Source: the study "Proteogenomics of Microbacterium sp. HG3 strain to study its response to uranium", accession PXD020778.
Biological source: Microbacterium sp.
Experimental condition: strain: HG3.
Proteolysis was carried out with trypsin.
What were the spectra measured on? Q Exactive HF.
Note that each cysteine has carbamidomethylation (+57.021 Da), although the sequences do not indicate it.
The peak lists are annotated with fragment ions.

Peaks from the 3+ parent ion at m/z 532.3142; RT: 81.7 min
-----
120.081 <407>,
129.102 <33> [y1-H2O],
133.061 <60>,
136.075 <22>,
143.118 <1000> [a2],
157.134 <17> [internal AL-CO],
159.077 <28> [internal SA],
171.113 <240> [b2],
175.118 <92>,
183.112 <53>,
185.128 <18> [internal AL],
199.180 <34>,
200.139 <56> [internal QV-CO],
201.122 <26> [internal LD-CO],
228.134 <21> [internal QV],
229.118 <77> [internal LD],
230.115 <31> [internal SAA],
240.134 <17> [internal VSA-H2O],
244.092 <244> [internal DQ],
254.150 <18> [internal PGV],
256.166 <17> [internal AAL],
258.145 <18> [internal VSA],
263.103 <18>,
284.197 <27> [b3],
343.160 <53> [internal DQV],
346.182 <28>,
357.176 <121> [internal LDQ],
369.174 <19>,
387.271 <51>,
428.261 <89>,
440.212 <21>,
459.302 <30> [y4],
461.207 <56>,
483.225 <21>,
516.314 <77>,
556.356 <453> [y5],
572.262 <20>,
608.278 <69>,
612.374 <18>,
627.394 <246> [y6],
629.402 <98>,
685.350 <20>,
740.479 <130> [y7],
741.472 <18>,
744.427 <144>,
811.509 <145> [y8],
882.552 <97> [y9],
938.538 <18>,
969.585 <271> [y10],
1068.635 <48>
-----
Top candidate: GILDQVSAALAPGVRK
Confidence in the match: confident, 99%
Mods: none; Molecular formula: C70H123N21O21; Calculated mass: 1593.9202 Da; Mass error: +0.3 ppm; Intensity explained: 70%; Bond coverage: 9 of 15; Stretches of unproven order: G1-I2, D4-V6, G13-K16
Probably mixed in: DGFDLELVR (2+, m/z 532.27): y1 175.118, y3 387.271, y4 516.314, y5 629.402, y6 744.427